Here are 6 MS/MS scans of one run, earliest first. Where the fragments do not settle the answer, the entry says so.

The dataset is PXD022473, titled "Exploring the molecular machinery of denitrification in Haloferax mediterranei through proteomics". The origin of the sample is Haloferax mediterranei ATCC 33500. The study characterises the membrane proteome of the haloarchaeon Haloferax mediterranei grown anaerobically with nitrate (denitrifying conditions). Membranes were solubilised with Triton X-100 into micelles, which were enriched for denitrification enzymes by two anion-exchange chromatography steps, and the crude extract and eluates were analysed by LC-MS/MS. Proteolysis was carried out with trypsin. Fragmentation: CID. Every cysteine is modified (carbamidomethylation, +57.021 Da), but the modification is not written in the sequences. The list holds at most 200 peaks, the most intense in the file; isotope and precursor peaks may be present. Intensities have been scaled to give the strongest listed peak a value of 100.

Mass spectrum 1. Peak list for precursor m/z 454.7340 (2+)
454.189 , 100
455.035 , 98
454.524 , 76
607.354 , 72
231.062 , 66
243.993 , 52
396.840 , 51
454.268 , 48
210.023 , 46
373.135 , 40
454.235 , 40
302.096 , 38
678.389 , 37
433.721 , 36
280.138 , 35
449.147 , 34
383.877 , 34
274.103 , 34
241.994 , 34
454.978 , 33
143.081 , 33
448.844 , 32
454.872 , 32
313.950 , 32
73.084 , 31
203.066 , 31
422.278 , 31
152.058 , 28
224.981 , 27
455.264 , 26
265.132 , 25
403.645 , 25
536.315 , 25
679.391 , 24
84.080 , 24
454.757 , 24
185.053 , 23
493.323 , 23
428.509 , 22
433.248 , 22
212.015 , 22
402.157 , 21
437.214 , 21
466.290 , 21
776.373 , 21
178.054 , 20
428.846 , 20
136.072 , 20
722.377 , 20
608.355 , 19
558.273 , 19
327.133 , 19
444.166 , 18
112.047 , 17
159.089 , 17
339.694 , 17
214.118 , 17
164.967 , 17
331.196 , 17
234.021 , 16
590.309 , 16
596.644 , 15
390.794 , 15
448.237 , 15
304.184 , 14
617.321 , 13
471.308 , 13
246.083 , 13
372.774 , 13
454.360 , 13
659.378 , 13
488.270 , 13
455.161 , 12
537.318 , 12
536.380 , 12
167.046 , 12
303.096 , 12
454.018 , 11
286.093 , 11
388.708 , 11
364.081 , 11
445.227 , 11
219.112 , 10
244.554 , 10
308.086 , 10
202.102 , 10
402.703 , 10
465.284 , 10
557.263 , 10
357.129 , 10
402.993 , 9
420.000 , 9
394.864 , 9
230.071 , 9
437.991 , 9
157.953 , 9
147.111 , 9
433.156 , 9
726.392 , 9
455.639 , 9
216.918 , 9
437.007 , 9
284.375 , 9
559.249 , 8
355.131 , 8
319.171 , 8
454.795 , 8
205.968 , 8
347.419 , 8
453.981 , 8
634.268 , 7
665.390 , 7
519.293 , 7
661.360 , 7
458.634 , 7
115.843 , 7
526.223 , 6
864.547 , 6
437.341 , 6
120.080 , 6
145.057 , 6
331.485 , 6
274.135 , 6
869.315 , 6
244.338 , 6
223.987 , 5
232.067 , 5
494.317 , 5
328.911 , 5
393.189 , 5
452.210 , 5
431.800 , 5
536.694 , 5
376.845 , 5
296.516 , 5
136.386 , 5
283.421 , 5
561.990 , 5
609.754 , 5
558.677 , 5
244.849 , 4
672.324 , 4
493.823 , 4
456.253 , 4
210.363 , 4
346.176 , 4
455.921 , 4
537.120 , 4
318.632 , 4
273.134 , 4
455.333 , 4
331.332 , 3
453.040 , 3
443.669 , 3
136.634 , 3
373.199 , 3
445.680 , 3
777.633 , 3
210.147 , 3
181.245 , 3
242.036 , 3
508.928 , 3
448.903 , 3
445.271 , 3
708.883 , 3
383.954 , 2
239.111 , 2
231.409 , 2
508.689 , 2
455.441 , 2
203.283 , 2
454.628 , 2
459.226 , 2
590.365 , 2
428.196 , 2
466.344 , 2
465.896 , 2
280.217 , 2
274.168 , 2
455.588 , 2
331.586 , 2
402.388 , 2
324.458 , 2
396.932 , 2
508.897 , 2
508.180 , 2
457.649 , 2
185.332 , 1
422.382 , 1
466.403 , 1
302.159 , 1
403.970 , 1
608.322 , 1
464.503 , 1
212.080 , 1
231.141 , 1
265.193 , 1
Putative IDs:
1. DDAAAFK(carb)K (moderate)
2. DDAAAFKK(carb) (very weak)
Positional isomers that this scan does not fully resolve.
Neutral mass: 907.453 Da
Assigned peaks under the best match: 607.354 is y5+, 231.062 is b2+, 373.135 is b4+, 302.096 is b3+, 678.389 is y6+, 274.103 is a3+, 203.066 is a2+, 536.315 is y4+, 679.391 is y6+ isotope, 84.080 is immonium K-NH3, 608.355 is y5+ isotope, 444.166 is b5+, 339.694 is y6++, 214.118 is internal AAA, 304.184 is y5++, 465.284 is y3+, 147.111 is y1+, 355.131 is b4-H2O+, 519.293 is y4-NH3+, 661.360 is y6-NH3+, 120.080 is immonium F, 232.067 is b2+ isotope

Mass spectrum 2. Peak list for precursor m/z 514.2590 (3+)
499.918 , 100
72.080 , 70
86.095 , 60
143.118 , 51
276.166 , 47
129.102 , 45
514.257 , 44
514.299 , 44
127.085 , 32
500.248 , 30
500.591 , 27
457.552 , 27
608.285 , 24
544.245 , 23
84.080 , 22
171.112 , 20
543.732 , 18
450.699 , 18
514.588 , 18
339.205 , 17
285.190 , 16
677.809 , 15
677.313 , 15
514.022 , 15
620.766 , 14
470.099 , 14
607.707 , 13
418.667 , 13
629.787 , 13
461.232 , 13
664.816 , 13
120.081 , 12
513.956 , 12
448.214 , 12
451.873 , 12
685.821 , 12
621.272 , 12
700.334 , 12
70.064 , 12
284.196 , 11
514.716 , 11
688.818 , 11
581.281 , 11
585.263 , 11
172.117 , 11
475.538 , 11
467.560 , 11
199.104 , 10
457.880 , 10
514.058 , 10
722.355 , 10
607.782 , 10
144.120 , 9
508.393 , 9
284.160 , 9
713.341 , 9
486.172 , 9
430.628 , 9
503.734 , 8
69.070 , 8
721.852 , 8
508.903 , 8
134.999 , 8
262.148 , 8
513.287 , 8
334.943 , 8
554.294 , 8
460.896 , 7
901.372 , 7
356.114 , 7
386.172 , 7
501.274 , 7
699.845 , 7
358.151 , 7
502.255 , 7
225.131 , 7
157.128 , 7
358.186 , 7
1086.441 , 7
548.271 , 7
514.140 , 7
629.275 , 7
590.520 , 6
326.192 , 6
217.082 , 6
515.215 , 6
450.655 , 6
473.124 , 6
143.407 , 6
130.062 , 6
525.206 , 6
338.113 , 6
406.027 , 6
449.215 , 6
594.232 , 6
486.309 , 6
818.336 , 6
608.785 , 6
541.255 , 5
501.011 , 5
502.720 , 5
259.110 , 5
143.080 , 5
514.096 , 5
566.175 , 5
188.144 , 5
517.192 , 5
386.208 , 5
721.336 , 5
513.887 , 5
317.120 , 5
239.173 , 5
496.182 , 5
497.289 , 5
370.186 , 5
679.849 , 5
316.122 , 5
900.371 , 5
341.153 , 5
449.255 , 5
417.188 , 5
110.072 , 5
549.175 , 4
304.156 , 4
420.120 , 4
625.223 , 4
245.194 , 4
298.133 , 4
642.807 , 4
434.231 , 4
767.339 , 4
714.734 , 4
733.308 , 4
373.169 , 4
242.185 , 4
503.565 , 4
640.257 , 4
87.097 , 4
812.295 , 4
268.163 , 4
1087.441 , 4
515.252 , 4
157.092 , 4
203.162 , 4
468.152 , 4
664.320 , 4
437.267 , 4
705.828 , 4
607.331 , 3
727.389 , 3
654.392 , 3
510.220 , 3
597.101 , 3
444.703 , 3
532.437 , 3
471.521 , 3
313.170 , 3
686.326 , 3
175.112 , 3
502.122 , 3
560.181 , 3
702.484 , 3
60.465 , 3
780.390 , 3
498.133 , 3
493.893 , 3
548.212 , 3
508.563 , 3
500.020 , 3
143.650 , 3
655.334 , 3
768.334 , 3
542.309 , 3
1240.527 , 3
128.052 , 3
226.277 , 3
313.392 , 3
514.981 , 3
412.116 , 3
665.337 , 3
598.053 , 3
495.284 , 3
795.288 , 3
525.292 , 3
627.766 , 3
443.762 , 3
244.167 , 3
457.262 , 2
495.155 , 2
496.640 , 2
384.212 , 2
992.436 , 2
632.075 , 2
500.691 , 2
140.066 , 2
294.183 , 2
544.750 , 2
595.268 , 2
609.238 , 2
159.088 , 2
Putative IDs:
1. VAIK(carb)WEGEHGDTR (strong)
Chemical formula: C66H101N21O22; Calculated mass: 1539.7430 Da; From protein: Acetate--CoA ligase (acs, I3R2Y1); Protein's organism: Haloferax mediterranei; Neutral mass: 1539.755 Da
Assigned peaks: 72.080 is immonium V, 86.095 is immonium L/I, 143.118 is a2+, 276.166 is y2+, 457.552 is y11+++, 171.112 is b2+, 543.732 is y9++, 450.699 is y8++, 677.809 is y11-NH3++ isotope, 677.313 is y11-NH3++, 620.766 is y10-NH3++, 448.214 is y4+, 685.821 is y11++, 621.272 is y10-NH3++ isotope, 284.196 is b3+, 585.263 is y5+, 144.120 is a2+ isotope, 386.172 is y7++, 1086.441 is y9+, 629.275 is y10++, 449.215 is y4+ isotope, 721.336 is y12++, 900.371 is y8+, 110.072 is immonium H, 1087.441 is y9+ isotope, 686.326 is y11++ isotope, 542.309 is internal AIK(carb)W, 1240.527 is y10-NH3+

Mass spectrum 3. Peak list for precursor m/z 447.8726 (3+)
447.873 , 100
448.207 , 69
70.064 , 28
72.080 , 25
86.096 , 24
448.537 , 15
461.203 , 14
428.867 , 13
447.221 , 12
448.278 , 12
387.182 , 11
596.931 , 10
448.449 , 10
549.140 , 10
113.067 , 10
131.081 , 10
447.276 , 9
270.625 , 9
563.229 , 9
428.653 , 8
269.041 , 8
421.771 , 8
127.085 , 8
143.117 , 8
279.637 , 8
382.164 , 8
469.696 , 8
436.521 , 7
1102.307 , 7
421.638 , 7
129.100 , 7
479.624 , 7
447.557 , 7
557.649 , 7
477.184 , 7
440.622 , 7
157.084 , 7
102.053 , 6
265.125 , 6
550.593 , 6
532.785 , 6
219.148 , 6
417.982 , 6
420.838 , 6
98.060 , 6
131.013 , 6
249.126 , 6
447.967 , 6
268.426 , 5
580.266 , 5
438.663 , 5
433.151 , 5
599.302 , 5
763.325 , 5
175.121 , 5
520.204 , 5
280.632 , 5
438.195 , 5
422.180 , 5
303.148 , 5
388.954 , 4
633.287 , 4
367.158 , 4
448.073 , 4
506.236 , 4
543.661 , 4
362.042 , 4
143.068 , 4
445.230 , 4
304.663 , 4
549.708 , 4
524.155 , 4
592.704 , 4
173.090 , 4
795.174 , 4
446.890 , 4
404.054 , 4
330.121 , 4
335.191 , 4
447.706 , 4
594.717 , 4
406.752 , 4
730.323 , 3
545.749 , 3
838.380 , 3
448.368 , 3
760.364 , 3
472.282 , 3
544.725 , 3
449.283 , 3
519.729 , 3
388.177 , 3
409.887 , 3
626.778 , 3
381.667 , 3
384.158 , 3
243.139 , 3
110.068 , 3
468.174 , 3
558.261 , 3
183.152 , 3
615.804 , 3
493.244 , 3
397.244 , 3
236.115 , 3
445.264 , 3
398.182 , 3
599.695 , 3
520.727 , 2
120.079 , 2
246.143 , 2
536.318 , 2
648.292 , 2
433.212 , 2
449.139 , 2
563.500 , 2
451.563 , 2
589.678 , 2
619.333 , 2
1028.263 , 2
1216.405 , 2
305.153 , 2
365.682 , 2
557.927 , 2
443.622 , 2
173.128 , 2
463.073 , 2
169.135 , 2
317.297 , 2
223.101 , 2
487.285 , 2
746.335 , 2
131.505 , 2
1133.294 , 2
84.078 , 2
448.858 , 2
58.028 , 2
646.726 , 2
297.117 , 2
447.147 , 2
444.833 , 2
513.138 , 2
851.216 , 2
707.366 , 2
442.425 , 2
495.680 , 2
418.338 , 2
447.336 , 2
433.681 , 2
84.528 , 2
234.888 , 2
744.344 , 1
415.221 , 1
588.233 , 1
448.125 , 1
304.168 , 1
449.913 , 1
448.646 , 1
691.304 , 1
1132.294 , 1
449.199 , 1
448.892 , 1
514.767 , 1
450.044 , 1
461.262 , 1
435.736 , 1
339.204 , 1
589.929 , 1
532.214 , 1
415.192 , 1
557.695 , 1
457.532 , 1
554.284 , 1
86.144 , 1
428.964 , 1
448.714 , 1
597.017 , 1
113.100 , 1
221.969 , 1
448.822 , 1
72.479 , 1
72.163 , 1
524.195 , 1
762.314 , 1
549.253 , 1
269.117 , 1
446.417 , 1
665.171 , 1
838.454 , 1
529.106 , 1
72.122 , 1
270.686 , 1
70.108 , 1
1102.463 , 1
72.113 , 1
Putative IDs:
1. GPVLVEEFEER, carrying a calcium ion in place of two protons (+37.947 Da) at an undetermined site (very weak)
Neutral mass: 1340.596 Da
Assigned peaks: 447.873 is precursor+++, 70.064 is immonium P, 72.080 is immonium V, 86.096 is immonium L/I, 428.867 is y10+++, 127.085 is a2+, 580.266 is y4+, 438.663 is y6++, 175.121 is y1+, 633.287 is b6+, 544.725 is y8++, 120.079 is immonium F, 433.212 is y3+, 691.304 is y5-H2O+, 415.192 is y3-H2O+

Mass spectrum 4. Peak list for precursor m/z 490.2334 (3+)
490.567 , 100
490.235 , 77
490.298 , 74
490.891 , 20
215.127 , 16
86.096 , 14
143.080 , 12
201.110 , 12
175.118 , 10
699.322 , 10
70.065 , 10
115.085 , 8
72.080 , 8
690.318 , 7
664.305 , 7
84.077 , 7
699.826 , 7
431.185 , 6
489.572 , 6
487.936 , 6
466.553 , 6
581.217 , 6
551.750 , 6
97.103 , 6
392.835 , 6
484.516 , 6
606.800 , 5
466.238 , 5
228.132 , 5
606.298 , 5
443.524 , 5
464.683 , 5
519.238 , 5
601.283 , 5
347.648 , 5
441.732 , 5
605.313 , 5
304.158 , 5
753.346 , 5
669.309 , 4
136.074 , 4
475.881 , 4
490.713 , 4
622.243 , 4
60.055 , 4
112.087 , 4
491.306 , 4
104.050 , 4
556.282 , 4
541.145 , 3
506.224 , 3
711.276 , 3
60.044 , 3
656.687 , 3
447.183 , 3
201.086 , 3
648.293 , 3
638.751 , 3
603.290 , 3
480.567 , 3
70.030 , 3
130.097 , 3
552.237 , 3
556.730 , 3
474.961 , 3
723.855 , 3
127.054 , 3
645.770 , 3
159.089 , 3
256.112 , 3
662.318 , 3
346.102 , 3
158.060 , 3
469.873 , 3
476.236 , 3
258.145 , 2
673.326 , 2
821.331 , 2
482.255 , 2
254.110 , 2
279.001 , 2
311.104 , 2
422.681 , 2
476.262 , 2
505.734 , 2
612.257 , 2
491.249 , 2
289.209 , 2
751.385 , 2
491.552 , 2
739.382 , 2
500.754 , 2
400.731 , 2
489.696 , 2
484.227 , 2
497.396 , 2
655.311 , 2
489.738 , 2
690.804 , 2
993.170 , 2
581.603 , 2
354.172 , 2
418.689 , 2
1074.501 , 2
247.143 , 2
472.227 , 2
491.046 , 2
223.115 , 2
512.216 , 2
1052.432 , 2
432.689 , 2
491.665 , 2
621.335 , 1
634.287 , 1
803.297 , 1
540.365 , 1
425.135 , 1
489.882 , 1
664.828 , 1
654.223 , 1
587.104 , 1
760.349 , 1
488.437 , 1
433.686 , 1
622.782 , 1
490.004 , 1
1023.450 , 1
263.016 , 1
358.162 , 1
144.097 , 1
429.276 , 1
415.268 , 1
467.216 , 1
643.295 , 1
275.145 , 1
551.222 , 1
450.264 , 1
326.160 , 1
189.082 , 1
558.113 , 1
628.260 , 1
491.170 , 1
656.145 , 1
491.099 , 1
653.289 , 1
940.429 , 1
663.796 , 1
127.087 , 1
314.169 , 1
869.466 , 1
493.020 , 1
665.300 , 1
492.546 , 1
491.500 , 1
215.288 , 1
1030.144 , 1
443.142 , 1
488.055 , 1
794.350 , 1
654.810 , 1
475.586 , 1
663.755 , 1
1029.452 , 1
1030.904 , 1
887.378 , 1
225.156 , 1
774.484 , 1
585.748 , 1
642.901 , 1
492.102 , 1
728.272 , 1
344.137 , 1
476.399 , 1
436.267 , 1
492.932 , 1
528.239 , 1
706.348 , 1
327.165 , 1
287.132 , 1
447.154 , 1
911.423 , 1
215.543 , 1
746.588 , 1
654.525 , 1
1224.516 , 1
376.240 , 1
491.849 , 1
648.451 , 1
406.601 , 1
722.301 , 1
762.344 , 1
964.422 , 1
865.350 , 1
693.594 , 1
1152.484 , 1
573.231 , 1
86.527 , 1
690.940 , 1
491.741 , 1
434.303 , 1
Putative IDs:
1. AADVVQLEGMLER + a calcium ion in place of two protons (+37.947 Da) (site open) (strong)
From protein: ABC-type D-xylose/L-arabinose transporter (malK, I3R823); Protein's organism: Haloferax mediterranei; Neutral mass: 1467.678 Da
Assigned peaks: 86.096 is immonium L/I, 143.080 is b2+, 175.118 is y1+, 699.322 is y12++, 115.085 is a2+, 72.080 is immonium V, 690.318 is y12-H2O++, 699.826 is y12++ isotope, 466.553 is y12+++, 606.800 is y10++ isotope, 606.298 is y10++, 605.313 is y5+, 304.158 is y2+, 112.087 is immonium R-NH3, 104.050 is immonium M, 484.227 is precursor-H2O+++, 690.804 is y12-NH3++, 1052.432 is b10+, 663.796 is y11++, 314.169 is internal DVV, 287.132 is y2-NH3+

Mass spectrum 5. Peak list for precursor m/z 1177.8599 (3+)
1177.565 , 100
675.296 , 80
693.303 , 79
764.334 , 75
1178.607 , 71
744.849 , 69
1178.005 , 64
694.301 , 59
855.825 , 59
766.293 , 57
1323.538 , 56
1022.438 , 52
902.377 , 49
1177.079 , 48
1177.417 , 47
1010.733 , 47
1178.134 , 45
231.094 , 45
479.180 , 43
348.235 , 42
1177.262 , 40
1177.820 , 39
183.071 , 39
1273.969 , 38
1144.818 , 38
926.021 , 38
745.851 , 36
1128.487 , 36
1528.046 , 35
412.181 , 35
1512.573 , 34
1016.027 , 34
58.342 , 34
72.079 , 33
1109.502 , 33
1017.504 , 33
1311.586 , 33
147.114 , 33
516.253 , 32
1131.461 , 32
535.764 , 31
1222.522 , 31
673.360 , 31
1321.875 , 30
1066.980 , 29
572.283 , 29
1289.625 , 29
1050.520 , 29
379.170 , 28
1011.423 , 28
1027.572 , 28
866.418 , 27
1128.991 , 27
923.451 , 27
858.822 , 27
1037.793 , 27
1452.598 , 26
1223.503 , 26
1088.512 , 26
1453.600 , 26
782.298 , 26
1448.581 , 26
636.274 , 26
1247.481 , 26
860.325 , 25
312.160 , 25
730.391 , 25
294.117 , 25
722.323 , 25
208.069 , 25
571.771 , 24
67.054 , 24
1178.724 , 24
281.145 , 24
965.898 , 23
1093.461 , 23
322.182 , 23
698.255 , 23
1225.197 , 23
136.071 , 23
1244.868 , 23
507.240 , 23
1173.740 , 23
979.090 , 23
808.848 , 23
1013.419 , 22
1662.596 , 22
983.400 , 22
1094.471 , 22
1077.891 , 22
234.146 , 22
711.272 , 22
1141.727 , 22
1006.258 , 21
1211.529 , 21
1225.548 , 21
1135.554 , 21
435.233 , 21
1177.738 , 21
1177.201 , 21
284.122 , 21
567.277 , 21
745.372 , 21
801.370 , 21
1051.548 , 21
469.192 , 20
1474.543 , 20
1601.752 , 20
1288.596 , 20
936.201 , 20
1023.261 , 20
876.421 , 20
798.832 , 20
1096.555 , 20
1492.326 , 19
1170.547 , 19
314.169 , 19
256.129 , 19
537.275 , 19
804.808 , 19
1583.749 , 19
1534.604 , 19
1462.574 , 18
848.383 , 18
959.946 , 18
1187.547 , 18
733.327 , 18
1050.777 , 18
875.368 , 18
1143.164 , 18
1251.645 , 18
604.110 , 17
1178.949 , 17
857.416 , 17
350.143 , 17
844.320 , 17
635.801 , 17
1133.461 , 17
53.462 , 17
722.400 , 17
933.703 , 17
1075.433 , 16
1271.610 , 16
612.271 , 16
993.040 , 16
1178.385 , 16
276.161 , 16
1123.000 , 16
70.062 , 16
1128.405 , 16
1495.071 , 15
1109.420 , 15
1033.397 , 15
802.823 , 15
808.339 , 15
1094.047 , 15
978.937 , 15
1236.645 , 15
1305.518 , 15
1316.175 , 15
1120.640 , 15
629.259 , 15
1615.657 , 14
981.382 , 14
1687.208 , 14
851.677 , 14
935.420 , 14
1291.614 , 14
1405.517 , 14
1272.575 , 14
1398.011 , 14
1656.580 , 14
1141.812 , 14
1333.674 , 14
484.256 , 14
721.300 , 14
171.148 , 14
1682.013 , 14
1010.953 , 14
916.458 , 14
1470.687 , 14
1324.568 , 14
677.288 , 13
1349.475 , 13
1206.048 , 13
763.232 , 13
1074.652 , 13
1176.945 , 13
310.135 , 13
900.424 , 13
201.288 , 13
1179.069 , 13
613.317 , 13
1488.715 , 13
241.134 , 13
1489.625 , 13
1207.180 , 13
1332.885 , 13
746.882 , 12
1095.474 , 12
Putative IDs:
1. APFVSK(carb)GGETAAEAELEGEYETEAEEAGEESGSK (moderate)
Neutral mass: 3530.558 Da
Assigned peaks: 675.296 is y7-H2O+, 693.303 is y7+, 764.334 is y8+, 744.849 is b15++, 694.301 is y7+ isotope, 1323.538 is y13+, 1022.438 is y10+, 479.180 is internal EGEY, 72.079 is immonium V, 1017.504 is b10+, 1311.586 is b25-NH3++, 147.114 is y1+, 535.764 is b11-H2O++, 1222.522 is y12+, 673.360 is b6+, 1452.598 is y14+, 1453.600 is y14+ isotope, 636.274 is y6+, 730.391 is b7+, 571.771 is b12-NH3++, 965.898 is y18++, 1093.461 is y11+, 507.240 is y5+, 1013.419 is y19-H2O++, 1094.471 is y11+ isotope, 234.146 is y2+, 1211.529 is b23-NH3++, 1601.752 is b16+, 1288.596 is b13+, 314.169 is internal AEL, 1583.749 is b16-H2O+, 875.368 is y9-H2O+, 857.416 is b17-NH3++, 635.801 is b13-H2O++, 1075.433 is y11-H2O+, 1271.610 is b13-NH3+, 808.339 is y15++, 1305.518 is y13-H2O+, 1615.657 is y15+, 484.256 is b5-H2O+, 916.458 is b9+, 1470.687 is b15-H2O+, 310.135 is y6-NH3++, 1488.715 is b15+, 1095.474 is y11+ 2nd isotope

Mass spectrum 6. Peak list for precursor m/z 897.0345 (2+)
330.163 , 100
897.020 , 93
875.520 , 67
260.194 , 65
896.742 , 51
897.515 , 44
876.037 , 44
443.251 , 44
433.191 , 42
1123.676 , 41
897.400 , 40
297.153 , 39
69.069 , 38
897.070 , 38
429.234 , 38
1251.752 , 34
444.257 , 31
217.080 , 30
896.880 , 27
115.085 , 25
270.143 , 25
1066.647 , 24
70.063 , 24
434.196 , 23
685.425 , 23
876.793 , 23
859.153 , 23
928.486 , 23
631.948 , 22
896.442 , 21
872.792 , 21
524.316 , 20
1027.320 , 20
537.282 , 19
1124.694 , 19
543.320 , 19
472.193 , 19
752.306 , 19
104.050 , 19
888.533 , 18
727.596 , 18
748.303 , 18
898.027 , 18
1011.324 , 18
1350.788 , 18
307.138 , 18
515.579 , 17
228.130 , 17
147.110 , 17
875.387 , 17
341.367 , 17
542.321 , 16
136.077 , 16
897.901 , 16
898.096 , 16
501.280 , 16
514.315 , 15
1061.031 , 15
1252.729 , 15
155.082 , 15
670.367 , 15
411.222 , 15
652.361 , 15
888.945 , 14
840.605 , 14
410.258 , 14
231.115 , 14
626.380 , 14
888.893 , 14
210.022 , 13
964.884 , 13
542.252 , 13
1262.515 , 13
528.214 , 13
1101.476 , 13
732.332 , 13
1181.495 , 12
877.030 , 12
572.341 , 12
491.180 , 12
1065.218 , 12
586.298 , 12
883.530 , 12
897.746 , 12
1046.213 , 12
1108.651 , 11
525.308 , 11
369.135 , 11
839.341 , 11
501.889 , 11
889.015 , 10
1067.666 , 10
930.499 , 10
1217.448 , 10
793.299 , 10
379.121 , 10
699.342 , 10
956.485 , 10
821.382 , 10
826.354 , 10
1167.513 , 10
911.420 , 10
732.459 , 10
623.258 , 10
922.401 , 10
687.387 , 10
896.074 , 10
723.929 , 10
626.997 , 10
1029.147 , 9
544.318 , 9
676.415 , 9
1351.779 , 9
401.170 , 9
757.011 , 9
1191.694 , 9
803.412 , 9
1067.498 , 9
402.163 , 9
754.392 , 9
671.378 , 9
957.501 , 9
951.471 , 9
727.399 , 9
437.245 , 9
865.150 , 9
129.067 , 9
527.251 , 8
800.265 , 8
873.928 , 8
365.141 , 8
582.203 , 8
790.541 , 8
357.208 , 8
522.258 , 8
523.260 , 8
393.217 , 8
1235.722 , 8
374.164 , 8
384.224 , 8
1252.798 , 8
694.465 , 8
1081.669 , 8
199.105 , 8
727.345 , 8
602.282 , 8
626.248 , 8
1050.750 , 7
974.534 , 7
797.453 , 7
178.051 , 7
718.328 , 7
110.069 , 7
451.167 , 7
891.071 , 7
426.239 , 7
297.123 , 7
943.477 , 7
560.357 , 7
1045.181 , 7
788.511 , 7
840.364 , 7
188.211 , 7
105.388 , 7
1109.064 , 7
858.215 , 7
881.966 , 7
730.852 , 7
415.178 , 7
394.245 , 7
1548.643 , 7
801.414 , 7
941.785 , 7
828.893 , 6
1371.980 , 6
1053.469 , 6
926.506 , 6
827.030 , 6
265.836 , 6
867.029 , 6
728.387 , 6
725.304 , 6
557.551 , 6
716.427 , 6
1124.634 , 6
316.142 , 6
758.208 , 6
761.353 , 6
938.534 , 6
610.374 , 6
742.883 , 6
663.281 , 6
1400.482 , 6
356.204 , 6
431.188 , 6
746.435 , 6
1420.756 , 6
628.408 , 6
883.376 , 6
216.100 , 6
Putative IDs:
1. SEILVQGPLK(carb)GGPTILK (strong)
Chemical formula: C81H141N21O24; Calculated mass: 1792.0458 Da; Neutral mass: 1792.054 Da
Assigned peaks: 330.163 is b3+, 897.020 is precursor++, 260.194 is y2+, 897.515 is precursor++ isotope, 443.251 is b4+, 1123.676 is y11+, 1251.752 is y12+, 217.080 is b2+, 1066.647 is y10+, 70.063 is immonium P, 685.425 is y7+, 524.316 is b5-H2O+, 888.533 is precursor-NH3++, 1350.788 is y13+, 147.110 is y1+, 542.321 is b5+, 670.367 is b6+, 652.361 is b6-H2O+, 626.380 is y12++, 1108.651 is b10+, 525.308 is y10-NH3++, 732.459 is y14++, 723.929 is y14-NH3++, 727.399 is b7+, 1420.756 is b14+, 628.408 is y6+